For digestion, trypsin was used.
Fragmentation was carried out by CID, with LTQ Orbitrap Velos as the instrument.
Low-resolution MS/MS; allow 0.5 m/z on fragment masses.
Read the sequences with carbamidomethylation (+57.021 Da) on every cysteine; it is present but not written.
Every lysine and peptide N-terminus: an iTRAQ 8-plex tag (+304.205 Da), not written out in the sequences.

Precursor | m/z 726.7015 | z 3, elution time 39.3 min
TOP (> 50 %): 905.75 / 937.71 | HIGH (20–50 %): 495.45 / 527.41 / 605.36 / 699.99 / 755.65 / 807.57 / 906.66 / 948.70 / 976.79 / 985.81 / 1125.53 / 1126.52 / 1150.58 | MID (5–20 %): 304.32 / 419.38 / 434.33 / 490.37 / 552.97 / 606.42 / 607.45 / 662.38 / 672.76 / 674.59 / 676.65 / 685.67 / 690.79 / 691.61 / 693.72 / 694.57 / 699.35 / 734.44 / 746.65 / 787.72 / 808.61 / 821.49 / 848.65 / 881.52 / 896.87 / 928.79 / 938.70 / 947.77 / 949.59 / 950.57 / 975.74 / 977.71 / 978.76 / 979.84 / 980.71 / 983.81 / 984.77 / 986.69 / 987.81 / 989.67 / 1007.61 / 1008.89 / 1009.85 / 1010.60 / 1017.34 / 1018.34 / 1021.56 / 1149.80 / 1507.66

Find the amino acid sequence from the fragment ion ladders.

Charge 3+ and m/z 726.7015 put the neutral mass of the precursor at 2177.083 Da.

From a start of water plus a proton (19.018), the y ions read from the C-terminal end:
y2 607.45: +588.43 = a gap, perhaps K(+304.21) + R
y4 807.57: +200.12 = a gap, perhaps A + E, or L/I + S, or T + V
y5 906.66: +99.09 = V
From the last y ion up to MH+: 1271.43 = an open gap

b series, N-terminal end first, starting from the mass of a proton (1.007):
b1 419.38: +418.37 = N with the terminal +304.21
b2 490.37: +70.99 = A
b3 605.36: +114.99 = D
b4 734.44: +129.08 = E
b5 881.52: +147.08 = F
b6 1010.60: +129.08 = E
b7 1125.53: +114.93 = D

Given the precursor mass, the b ion at 1125.53 and the y ion at 906.66 break bonds that are 146.91 apart: possibly F, or M(+15.99)

Together the steps give NADEFED(146.91 Da)V(200.12 Da)(588.43 Da), with each open stretch written as its mass.

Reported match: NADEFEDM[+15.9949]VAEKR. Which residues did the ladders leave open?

146.91 Da is M[+15.9949], whose residues add up to 147.035.
200.12 Da is AE, whose residues add up to 200.080.
588.43 Da is K[+304.2054]R, whose residues add up to 588.401.
Calculated mass 2177.088 Da; observed 2177.083 Da.

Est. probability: 99%
Fragment ions:
- y2++, 304.32
- b1, 419.38
- b2, 490.37
- y6++, 527.41
- b3, 605.36
- b3 isotope, 606.42
- y2, 607.45
- b4, 734.44
- y10++, 787.72
- y4, 807.57
- y4 isotope, 808.61
- b5, 881.52
- y5, 906.66
- b6, 1010.60
- b7, 1125.53
- b7 isotope, 1126.52